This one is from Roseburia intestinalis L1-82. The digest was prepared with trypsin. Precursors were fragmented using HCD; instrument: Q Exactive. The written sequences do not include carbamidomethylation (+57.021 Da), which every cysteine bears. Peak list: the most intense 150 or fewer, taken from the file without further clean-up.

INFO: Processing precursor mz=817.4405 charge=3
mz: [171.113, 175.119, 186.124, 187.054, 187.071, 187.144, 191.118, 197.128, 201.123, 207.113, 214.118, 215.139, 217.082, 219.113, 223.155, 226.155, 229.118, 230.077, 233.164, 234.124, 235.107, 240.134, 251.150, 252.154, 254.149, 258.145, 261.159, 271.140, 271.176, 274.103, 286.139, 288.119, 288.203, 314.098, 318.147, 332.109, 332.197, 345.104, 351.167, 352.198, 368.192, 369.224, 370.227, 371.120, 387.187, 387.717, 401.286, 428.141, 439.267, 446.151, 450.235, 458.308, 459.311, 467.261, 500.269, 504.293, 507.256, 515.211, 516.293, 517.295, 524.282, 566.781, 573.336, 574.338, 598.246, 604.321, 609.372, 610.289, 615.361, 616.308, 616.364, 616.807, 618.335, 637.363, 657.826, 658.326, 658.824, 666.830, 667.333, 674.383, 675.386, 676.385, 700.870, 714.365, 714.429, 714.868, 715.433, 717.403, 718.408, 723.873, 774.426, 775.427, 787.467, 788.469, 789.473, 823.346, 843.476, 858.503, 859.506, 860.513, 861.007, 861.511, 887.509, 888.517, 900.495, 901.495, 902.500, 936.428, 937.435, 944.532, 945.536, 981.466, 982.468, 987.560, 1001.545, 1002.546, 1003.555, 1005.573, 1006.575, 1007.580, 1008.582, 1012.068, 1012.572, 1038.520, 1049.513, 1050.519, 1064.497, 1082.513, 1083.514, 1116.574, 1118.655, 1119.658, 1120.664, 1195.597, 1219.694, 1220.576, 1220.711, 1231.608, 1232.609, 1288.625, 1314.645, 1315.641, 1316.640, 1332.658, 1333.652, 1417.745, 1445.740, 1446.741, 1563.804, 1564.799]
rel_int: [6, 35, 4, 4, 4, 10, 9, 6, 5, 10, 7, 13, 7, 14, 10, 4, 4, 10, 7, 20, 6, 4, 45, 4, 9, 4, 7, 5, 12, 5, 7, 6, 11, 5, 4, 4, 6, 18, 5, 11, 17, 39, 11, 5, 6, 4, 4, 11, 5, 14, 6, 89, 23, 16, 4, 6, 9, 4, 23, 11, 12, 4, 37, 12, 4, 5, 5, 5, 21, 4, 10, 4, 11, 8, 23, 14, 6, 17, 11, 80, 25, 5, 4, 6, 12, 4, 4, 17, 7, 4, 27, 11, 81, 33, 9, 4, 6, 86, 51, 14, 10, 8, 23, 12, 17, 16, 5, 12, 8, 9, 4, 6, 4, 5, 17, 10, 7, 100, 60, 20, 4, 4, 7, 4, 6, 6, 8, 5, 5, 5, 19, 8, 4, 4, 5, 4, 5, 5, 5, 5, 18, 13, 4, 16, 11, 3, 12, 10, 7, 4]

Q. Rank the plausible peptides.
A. IHPGVNVGIGGDDTLFALTDGILR
Conf.: 99%

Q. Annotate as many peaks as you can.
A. int. GI = 171.113, y1 = 175.119, int. VN-CO = 186.124, int. TL-CO = 187.144, int. FA-CO = 191.118, int. TL-H2O = 197.128, int. VN = 214.118, int. TL = 215.139, int. DT = 217.082, int. FA = 219.113, a2 = 223.155, int. GGD = 230.077, int. LF-CO = 233.164, b2 = 251.150, b2 iso1 = 252.154, int. PGV = 254.149, int. LF = 261.159, int. GVN = 271.140, y2-NH3 = 271.176, int. TDG = 274.103, int. DGI = 286.139, y2 = 288.203, int. DDT-H2O = 314.098, int. DDT = 332.109, int. LFA = 332.197, int. GGDD = 345.104, int. PGVN = 368.192, int. LTDG = 387.187, b8 2+ = 387.717, y3 = 401.286, y4 = 458.308, y4 iso1 = 459.311, int. PGVNV = 467.261, b5 = 504.293, int. PGVNVG = 524.282, y5 = 573.336, y5 iso1 = 574.338, b13 2+ = 616.308, b13 2+ iso1 = 616.807, b6 = 618.335, b14-H2O 2+ = 657.826, b14-H2O 2+ iso1 = 658.326, b14-H2O 2+ iso2 = 658.824, b14 2+ = 666.830, b14 2+ iso1 = 667.333, y6 = 674.383, y6 iso1 = 675.386, y6 iso2 = 676.385, b15-H2O 2+ = 714.365, b15-H2O 2+ iso1 = 714.868, b7 = 717.403, b7 iso1 = 718.408, b8 = 774.426, b8 iso1 = 775.427, y7 = 787.467, y7 iso1 = 788.469, y7 iso2 = 789.473, y8 = 858.503, y8 iso1 = 859.506, y8 iso2 = 860.513, y8 iso3 = 861.511, b9 = 887.509, b9 iso1 = 888.517, b10 = 944.532, b10 iso1 = 945.536, y9-H2O = 987.560, b11 = 1001.545, b11 iso1 = 1002.546, b11 iso2 = 1003.555, y9 = 1005.573, y9 iso1 = 1006.575, y9 iso2 = 1007.580, y9 iso3 = 1008.582, b12 = 1116.574, y10 = 1118.655, y10 iso1 = 1119.658, y10 iso2 = 1120.664, y11 = 1219.694, b13 = 1231.608, b13 iso1 = 1232.609, b14-H2O = 1314.645, b14-H2O iso1 = 1315.641, b14-H2O iso2 = 1316.640, b14 = 1332.658, b14 iso1 = 1333.652, a15 = 1417.745, b15 = 1445.740, b15 iso1 = 1446.741, y15 = 1563.804, y15 iso1 = 1564.799

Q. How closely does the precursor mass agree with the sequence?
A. Theory gives m/z 817.4395; the error is then +1.3 ppm.

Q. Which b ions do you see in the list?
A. b2, b5, b6, b7, b8, b9, b10, b11, b12, b13, b14 and b15.

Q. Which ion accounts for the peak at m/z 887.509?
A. m/z: 887.509 | Ion: b9 | Description: the first 9 residues (IHPGVNVGI), charge 1+